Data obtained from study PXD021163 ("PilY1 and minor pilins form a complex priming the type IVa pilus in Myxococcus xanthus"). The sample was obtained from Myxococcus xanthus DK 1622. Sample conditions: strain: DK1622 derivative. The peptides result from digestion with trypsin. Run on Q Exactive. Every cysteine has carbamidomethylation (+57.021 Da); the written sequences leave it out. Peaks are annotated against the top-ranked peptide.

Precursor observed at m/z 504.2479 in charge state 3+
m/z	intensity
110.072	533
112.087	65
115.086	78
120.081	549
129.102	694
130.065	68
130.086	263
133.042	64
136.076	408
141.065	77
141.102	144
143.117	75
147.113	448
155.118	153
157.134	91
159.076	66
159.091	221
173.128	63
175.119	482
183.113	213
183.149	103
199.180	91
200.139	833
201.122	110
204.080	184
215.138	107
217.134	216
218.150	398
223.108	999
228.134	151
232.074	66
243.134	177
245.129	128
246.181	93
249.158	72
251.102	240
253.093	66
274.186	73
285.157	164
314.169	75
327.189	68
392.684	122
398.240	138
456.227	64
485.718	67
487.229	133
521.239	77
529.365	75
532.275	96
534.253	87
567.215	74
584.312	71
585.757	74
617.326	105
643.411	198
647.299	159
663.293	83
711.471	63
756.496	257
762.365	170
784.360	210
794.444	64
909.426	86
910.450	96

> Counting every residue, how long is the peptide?
13 residues in total.

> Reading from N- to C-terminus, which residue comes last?
The residue is lysine (K).

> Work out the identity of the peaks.
147.113 y1 +K; 218.150 y2 +A; 532.275 y5 +AQD; 647.299 y6 +D; 784.360 y7 +H; 392.684 y7^2; 485.718 y8^2 +W; 521.239 y9^2 +A; 585.757 y10^2 +E; 228.134 b2 +NL; 129.102 y1-H2O; 130.086 y1-NH3; 201.122 y2-NH3; 200.139 a2; 314.169 LEA internal; 110.072 Imm-H; 159.091 Imm-W

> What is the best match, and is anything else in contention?
NLLEAWHDAQDAK
P(correct): 0.99

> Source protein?
Biosynthetic arginine decarboxylase (speA, Q1D8R4), residues 414 to 426.

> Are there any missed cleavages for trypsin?
No.

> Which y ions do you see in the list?
y1, y2, y5, y6, y7, y8, y9 and y10.

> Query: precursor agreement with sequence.
Theoretical m/z 504.2477; mass error +0.4 ppm.